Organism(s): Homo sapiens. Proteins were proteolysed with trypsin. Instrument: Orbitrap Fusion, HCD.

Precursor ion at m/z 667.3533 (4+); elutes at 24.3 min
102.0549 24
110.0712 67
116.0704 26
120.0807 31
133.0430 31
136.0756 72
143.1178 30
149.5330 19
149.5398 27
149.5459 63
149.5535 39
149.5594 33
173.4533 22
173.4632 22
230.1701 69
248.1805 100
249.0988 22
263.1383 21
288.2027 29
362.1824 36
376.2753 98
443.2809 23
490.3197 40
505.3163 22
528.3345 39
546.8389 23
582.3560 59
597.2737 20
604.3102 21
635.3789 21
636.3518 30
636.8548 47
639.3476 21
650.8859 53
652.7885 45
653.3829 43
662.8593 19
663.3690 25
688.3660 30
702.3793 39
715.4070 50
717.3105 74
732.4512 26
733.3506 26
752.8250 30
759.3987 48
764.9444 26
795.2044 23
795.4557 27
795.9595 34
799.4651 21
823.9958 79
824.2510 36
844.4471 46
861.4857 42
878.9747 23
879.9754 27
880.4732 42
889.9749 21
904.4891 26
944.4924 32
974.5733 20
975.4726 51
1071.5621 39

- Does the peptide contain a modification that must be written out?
  Yes, namely a TMT 6/10/11-plex tag on the N-terminus, a TMT 6/10/11-plex tag on K13 and a TMT 6/10/11-plex tag on K17.

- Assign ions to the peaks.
  y1 376.28, y5 2+ 546.84, y6 2+ 582.36, y7 2+ 650.89, y8 2+ 715.41, y9 2+ 764.94, b2 443.28, b4 688.37, b5 759.40, b7 975.47, p-H2O 4+ 662.86, imm E 102.05, imm H 110.07, imm Y 136.08, whole tag 230.17

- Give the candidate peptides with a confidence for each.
  (+229.16)-NVMNATDYVEHAK(+229.16)EETK(+229.16)
Estimated probability: 0.90
Could also be: nothing close

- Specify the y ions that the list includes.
  y1, y5, y6, y7, y8 and y9.

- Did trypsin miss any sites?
  Missed sites: 1, after K13.